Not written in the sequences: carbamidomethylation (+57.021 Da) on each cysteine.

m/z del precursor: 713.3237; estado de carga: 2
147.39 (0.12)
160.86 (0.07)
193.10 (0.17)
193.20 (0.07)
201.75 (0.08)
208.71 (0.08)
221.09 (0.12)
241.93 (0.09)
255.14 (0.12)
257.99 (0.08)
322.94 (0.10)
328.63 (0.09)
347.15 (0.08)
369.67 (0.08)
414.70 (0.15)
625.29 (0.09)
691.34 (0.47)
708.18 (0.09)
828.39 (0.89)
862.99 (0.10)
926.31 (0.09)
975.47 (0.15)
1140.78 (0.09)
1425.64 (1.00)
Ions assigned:
193.10 → a2
221.09 → b2
255.14 → y2-17
414.70 → y8^2
691.34 → y7
828.39 → y8
975.47 → y9
1425.64 → precursor
Ranked matches: {"GYETFHGTSSSPR": "very likely"}
Modifications: none | Calculated monoisotopic mass: 1424.6321 Da | Matched intensity: 69% | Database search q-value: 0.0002 | Precursor neutral mass: 1424.633 Da | Residues the ladder does not order: G1-Y2, E3-T4, G7-R13

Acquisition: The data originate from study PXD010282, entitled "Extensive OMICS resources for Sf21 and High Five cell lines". Species listed for the study: Spodoptera frugiperda and Trichoplusia ni. Conditions of this sample: strain: High Five; material: cells; extract: tryptic peptides, high pH reversed-phase prefractionated; method: MaxQuant Andromeda peak list, HCD FTMS. Digestion enzyme: trypsin. Fragment peaks have been charge-reduced to 1+ wherever their charge could be determined.